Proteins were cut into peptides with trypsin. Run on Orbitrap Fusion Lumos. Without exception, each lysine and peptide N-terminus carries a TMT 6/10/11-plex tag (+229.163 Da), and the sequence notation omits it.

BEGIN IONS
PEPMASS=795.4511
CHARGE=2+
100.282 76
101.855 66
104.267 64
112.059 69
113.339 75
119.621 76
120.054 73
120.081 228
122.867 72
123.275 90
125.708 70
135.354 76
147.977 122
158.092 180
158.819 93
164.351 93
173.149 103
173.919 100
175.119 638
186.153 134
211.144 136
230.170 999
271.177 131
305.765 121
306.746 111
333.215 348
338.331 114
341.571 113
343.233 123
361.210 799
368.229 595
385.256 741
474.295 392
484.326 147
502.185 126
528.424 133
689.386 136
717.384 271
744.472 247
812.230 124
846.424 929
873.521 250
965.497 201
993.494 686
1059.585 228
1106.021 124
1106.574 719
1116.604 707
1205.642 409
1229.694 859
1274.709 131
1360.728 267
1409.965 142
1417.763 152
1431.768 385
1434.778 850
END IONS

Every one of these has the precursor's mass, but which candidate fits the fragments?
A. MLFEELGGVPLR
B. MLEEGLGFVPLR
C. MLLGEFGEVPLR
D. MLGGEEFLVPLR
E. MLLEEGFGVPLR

Answer: D
Matched b and y ions stand at 9 for A, 9 for B, 9 for C, 15 for D and 9 for E.

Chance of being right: 99%
Fragment assignments: 120.081: imm. F, 158.092: y1-NH3, 175.119: y1, 211.144: PL internal, 230.170: cleaved tag, 271.177: y2-NH3, 333.215: a1, 361.210: b1, 368.229: y3-NH3, 385.256: y3, 474.295: b2, 484.326: y4, 689.386: a5, 717.384: b5, 744.472: y6, 846.424: b6, 873.521: y7, 965.497: a7, 993.494: b7, 1059.585: y9, 1106.574: b8, 1116.604: y10, 1205.642: b9, 1229.694: y11